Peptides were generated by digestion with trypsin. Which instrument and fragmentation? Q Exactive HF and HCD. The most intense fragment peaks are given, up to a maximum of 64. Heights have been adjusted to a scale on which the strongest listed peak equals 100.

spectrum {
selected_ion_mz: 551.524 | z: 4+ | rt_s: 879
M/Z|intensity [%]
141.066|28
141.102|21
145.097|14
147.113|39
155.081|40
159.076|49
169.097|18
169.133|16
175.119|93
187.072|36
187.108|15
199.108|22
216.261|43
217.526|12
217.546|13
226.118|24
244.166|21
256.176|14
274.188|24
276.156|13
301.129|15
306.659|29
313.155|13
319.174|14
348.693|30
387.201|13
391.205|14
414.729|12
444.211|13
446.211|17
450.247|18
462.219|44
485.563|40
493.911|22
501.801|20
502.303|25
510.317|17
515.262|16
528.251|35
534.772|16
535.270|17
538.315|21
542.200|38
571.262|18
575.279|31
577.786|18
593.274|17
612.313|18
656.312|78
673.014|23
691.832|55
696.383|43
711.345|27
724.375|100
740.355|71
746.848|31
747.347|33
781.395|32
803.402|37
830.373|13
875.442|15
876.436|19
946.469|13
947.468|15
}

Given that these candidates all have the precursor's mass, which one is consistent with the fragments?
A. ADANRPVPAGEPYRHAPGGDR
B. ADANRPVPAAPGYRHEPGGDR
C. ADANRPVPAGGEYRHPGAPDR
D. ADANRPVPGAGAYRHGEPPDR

Answer: C (ADANRPVPAGGEYRHPGAPDR). b and y ions matched in the spectrum: 11 for A, 12 for B, 16 for C and 11 for D.

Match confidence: 99%
Matched peaks: int(PA-CO) 141.10 | int(PG) 155.08 | a2 159.08 | int(PA) 169.10 | y1 175.12 | b2 187.07 | int(PAG) 226.12 | y6 2+ 306.66 | b6 2+ 313.16 | y3 387.20 | y14 3+ 493.91 | y5 515.26 | b5 528.25 | y9 2+ 534.77 | y9 2+ isotope 535.27 | y6 612.31 | y12 2+ 656.31 | y19 3+ 673.01 | y13 2+ 691.83 | a7 696.38 | y20 3+ 711.35 | b7 724.38 | y14 2+ 740.36 | y15-NH3 2+ 781.40 | b8-H2O 803.40 | b9-NH3 875.44